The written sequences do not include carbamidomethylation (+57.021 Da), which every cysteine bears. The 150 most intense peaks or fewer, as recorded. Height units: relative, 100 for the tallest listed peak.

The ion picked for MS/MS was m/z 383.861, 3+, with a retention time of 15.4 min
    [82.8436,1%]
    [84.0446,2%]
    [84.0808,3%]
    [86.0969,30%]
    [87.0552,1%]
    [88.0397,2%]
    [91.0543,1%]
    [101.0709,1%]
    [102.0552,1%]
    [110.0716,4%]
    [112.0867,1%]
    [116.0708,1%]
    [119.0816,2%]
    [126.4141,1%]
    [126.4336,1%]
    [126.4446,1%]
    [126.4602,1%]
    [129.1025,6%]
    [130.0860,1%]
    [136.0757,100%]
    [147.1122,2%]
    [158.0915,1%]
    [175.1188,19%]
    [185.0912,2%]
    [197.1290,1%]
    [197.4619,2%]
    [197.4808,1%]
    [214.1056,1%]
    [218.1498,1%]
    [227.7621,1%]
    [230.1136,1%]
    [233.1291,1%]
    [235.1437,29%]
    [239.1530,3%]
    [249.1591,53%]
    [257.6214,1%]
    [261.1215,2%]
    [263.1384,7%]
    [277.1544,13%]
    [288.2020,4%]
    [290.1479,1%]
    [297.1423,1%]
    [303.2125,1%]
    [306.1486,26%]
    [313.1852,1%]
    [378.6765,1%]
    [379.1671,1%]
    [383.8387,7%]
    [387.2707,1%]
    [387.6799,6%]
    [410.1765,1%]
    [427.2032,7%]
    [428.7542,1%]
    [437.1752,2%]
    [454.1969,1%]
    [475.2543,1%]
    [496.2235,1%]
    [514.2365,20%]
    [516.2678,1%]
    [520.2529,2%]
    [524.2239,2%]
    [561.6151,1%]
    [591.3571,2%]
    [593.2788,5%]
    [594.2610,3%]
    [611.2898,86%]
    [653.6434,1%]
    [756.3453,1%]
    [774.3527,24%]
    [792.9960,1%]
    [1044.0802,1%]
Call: VYIYPSHDR, probability 0.99
Calculated mass: 1148.5615 Da
Intensity explained: 88%
Cleavages seen: 7 of 8
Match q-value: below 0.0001
From protein: Xylosidase/arabinosidase (SMACR_06817, A0A8S8ZLJ4)
Location: 22-30
Species: Sordaria macrospora
Measured neutral mass: 1148.561 Da
Stretches of unproven order: V1-Y2
What each peak is:
- 86.10: Imm-L/I
- 88.04: Imm-D
- 110.07: Imm-H
- 112.09: Imm-R-NH3
- 136.08: Imm-Y
- 158.09: y1-NH3+
- 175.12: y1+
- 185.09: int PS
- 214.11: y3++
- 233.13: int YP-CO
- 235.14: a2+
- 249.16: int YI-CO
- 257.62: y4++
- 261.12: int YP
- 263.14: b2+
- 277.15: int YI
- 290.15: y2+
- 297.14: y5-H2O++
- 306.15: y5++
- 378.68: y6-H2O++
- 379.17: y6-NH3++
- 387.68: y6++
- 410.18: y3-NH3+
- 427.20: y3+
- 437.18: int PSHD
- 496.22: y4-H2O+
- 514.24: y4+
- 593.28: y5-H2O+
- 594.26: y5-NH3+
- 611.29: y5+
- 756.35: y6-H2O+
- 774.35: y6+

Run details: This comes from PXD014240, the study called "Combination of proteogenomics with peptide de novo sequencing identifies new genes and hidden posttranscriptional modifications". Sample organism: Sordaria macrospora. The sample: strain: R19027 (wild type); genotype: wild type; genome: PRJNA391581; material: mycelium; time: 7 days; medium: BMM liquid medium; method: trypsin digestion, pH 8. The enzyme used for digestion was trypsin.